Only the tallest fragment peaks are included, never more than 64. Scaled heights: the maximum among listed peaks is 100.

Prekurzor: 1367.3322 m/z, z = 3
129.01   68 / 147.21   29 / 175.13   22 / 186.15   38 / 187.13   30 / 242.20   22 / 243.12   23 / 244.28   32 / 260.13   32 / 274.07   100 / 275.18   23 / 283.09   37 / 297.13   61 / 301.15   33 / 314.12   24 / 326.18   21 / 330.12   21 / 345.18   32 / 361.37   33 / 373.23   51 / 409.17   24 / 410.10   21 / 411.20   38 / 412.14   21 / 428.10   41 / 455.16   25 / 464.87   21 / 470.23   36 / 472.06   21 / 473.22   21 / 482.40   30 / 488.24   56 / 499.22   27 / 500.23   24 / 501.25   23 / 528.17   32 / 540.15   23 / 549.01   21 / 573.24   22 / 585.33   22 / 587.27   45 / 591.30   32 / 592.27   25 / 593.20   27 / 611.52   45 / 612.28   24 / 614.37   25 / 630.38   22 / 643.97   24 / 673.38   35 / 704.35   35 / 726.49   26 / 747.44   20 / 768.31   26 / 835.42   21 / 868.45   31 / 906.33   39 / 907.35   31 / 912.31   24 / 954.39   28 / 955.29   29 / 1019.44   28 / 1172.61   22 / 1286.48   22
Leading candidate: TGDVDGKPAAGGM(+15.99)LLQVMPAQNAQAEDFDHLAMLTETIK
Confidence: 90%
Other contenders: -
Modifications: oxidation on M13
Elemental formula: C175H283N47O60S3
Backbone bonds with an ion: 15 of 38
Order not shown by the fragments: T1-D3, G6-K7, P8-A10, G11-M13, L15-H30, T35-E36
What each peak is: 274.07 b3; 129.01 y1-H2O; 488.24 b5; 373.23 b4; 587.27 b13++; 906.33 y8; 470.23 b5-H2O; 673.38 b7; 704.35 y6; 361.37 y3; 591.30 y5; 260.13 y2; 147.21 y1; 1019.44 y9; 912.31 b10; 643.97 b14++; 243.12 y2-NH3; 1286.48 b14; 242.20 y2-H2O; 573.24 y5-H2O; 473.22 y4-NH3; 835.42 y7

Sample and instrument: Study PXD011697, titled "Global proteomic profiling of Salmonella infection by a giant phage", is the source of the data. Sample organism: Salmonella phage SPN3US. Sample conditions: material: cells; medium: M9CA medium with glucose. Proteins were cut into peptides with trypsin. Acquired on Orbitrap Fusion Lumos. Fragments were measured at unit resolution, so match them within 0.5 m/z.